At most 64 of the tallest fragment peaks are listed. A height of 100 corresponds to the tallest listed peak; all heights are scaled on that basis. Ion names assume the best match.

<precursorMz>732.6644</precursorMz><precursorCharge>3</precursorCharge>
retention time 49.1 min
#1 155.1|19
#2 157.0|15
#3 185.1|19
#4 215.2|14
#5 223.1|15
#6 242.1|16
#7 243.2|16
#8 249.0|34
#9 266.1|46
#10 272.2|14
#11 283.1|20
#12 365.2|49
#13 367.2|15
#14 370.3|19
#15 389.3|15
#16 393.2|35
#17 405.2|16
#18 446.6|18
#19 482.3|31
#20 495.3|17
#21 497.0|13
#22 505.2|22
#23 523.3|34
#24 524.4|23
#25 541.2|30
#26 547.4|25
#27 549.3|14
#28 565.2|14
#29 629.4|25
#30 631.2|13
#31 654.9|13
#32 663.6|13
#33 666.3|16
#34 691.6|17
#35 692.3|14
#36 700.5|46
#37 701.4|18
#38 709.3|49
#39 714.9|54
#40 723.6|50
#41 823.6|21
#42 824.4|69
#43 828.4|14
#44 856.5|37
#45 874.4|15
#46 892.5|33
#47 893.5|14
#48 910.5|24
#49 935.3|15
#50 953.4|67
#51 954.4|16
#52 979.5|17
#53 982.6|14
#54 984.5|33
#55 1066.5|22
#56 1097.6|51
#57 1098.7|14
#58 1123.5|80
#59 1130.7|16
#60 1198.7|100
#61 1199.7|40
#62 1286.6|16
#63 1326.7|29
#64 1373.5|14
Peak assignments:
155.1,y1
283.1,y4²⁺
405.2,y3
523.3,b5-H2O
541.2,b5
565.2,y4
692.3,y6-NH3
709.3,y6
823.6,b8
824.4,y7
828.4,y15²⁺
892.5,b9-H2O
893.5,b9-H2O iso1
910.5,b9
935.3,y8-H2O
953.4,y8
954.4,y8 iso1
1066.5,y9
1123.5,y10
1130.7,b11
1286.6,y11
1373.5,y12
Leading candidate: QPAIMPGQSYGLEDGSC(+57.02)SYK(+8.01)
Estimated confidence: 0.99
Formula: C87[13C]6H142N22[15N]2O33S2 | Theoretical neutral mass: 2194.9755 Da | Error: -1.9 ppm | Share of listed intensity explained: 36% | Bonds covered: 11 of 19 | Organism: Homo sapiens | Neutral mass: 2194.971 Da | Residues whose order the peaks leave open: Q1-M5, P6-Q8, G15-S16, S18-Y19

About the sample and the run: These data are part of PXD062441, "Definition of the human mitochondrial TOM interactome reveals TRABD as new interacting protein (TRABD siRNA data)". In terms of species, the sample is from Homo sapiens. Recorded for this sample: strain: HEK293 Flp-In T-REx; material: whole cell lysate; medium: SILAC DMEM high glucose with 10% dialyzed FBS; time: 72 h after siRNA transfection; silac mix: TRABD siRNA versus non-targeting siRNA. The proteins had been digested by trypsin. The instrument was Orbitrap Ascend, and the fragmentation method was HCD. The fragment scans are low resolution (about ±0.5 m/z).